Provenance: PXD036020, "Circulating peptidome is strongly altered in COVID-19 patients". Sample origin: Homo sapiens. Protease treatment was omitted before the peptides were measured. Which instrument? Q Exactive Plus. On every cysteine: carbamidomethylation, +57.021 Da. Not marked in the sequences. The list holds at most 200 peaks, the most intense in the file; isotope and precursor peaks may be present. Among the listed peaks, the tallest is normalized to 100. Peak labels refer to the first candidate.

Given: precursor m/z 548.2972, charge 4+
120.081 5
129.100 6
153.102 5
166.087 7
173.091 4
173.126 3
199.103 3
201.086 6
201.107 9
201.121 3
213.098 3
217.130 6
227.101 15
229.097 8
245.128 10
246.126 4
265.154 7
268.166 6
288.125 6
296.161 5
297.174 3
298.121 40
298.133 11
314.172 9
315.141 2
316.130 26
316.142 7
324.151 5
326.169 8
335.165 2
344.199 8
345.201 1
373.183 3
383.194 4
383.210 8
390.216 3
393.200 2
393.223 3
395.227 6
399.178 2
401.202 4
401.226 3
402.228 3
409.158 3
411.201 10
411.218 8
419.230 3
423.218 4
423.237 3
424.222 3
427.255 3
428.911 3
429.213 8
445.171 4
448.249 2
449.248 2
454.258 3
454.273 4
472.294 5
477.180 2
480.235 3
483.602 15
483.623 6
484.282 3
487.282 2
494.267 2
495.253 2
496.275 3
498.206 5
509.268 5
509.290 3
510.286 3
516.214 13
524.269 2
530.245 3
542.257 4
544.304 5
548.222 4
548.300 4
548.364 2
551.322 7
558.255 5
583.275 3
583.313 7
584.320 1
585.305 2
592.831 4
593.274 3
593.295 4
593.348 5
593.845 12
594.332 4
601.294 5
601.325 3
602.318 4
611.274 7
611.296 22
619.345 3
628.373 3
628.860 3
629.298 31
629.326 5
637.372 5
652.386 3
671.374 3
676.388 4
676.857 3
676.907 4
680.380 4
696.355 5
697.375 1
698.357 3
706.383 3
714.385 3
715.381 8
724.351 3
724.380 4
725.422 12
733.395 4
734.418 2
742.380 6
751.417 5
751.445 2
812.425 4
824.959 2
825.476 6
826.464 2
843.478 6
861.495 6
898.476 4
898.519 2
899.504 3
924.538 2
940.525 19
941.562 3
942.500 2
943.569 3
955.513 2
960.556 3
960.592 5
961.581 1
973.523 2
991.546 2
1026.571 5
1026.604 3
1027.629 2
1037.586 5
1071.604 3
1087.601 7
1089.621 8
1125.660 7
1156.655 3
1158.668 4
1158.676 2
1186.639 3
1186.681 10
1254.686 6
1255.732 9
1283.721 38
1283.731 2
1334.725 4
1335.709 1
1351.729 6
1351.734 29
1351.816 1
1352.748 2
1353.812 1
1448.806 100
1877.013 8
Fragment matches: F immonium 120.081, y1 166.087, a2 173.091, b2 201.086, y2 265.154, b3-H2O 296.161, internal-PMS-H2O 298.121, b3 314.172, internal-PMS 316.130, internal-PEV 326.169, internal-PFV 344.199, internal-PFV 13C 345.201, internal-KFN 390.216, internal-SIPP 395.227, b4 411.218, internal-IPMS 429.213, internal-KPFV 472.294, y12^3 483.602, y4 509.268, b5 542.257, precursor^4 548.300, b6-H2O 611.296, y10-NH3^2 619.345, b6 629.298, y5 637.372, a7 714.385, internal-PEVKFN 715.381, b7-H2O 724.380, b7 742.380, y6 751.417, y14^2 824.959, y7 898.476, y8 1026.571, y9 1125.660, y10 1254.686, y11-NH3 1334.725, y11 1351.734, y11 13C 1352.748, y12 1448.806, y16 1877.013
Candidate peptides:
1) EAIPMSIPPEVKFNKPFVF [99%]
PTMs: none | Chemical formula: C106H160N22O26S | Monoisotopic mass: 2189.1595 Da | Mass error: +0.1 ppm | Backbone bonds with an ion: 16 of 18 | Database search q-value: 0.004 | Protein: Alpha-1-antitrypsin (SERPINA1, P01009) | Protein positions: 378-396 | Species: Homo sapiens | Observed mass: 2189.160 Da | Order taken from the database: E1-A2, P16-F17